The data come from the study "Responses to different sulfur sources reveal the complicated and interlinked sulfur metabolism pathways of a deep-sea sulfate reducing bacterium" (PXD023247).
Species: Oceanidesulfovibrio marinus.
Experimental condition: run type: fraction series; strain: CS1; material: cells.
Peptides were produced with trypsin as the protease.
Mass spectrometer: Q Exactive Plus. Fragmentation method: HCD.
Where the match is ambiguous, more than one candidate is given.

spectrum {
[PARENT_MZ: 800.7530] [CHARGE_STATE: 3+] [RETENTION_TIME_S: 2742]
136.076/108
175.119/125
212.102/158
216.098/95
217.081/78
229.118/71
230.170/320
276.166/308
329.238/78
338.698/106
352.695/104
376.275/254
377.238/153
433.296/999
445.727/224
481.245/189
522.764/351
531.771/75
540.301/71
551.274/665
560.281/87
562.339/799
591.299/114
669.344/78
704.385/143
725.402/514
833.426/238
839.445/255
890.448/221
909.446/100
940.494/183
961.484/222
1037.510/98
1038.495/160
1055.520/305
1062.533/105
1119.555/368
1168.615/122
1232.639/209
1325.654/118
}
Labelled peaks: 376.275 = y1 +K[+229.1629], 433.296 = y2 +G, 562.339 = y3 +E, 725.402 = y4 +Y, 839.445 = y5 +N, 940.494 = y6 +T, 1055.520 = y7 +D, 329.238 = b1 +[+229.1629]-V, 591.299 = b3 +M[+15.9949]D, 704.385 = b4 +I, 833.426 = b5 +E, 890.448 = b6 +G, 961.484 = b7 +A, 1062.533 = b8 +T, 1119.555 = b9 +G, 1232.639 = b10 +L, 1037.510 = y7-H2O, 1038.495 = y7-NH3, 216.098 = TN internal, 217.081 = DT internal, 229.118 = DI internal, 136.076 = imm(Y), 230.170 = tag ion
Best candidate: [+229.1629]-VM[+15.9949]DIEGATGLLDTNYEGK[+229.1629]
ID confidence: firm
Runners-up: none found
PTMs: a TMT 6/10/11-plex tag on the N-terminus, oxidation on M2 and a TMT 6/10/11-plex tag on K18
Formula: C98[13C]8H172N22[15N]2O36S
Mass error: +3.2 ppm
Intensity explained: 66%
Taxon: Oceanidesulfovibrio marinus
Order not shown by the fragments: M2-D3